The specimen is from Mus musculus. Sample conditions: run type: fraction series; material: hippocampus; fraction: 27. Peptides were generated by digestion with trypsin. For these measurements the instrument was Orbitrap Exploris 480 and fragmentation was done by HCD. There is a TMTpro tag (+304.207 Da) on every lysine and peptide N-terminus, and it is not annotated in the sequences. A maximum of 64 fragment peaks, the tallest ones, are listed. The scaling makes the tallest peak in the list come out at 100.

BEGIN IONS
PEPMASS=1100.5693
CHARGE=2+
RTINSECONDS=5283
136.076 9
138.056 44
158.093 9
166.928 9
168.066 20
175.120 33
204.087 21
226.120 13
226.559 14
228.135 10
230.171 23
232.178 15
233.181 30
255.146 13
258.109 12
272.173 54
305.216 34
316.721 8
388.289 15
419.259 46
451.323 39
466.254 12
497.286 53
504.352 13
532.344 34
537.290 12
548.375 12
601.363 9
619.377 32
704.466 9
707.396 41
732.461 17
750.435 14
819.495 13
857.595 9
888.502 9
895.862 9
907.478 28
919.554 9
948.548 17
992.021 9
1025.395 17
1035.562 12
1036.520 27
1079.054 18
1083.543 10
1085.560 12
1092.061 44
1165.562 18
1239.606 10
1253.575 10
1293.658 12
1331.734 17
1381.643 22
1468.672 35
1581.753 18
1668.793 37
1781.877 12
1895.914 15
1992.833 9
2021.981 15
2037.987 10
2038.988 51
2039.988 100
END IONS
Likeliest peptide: NISLSSEEEAEGLAGHPR
Reliability: firm, 99%
Alternative assignments: nothing close
Formula: C86[13C]7H151N25[15N]2O34
Theoretical neutral mass: 2199.1092 Da
Mass error: +6.7 ppm
Share of listed intensity explained: 48%
Protein's organism: Mus musculus
Fragment annotation:
175.12 → y1
272.17 → y2
466.25 → y4
537.29 → y5
707.40 → y7
907.48 → y9
1036.52 → y10
1165.56 → y11
1381.64 → y13
1468.67 → y14
1581.75 → y15
1668.79 → y16
1781.88 → y17
419.26 → b1
532.34 → b2
619.38 → b3
732.46 → b4
819.50 → b5
1035.56 → b7
1293.66 → b9
158.09 → y1-NH3
255.15 → y2-NH3
601.36 → b3-H2O
504.35 → a2
704.47 → a4
1092.06 → precursor-NH3^2
258.11 → internal AEG
305.22 → intact tag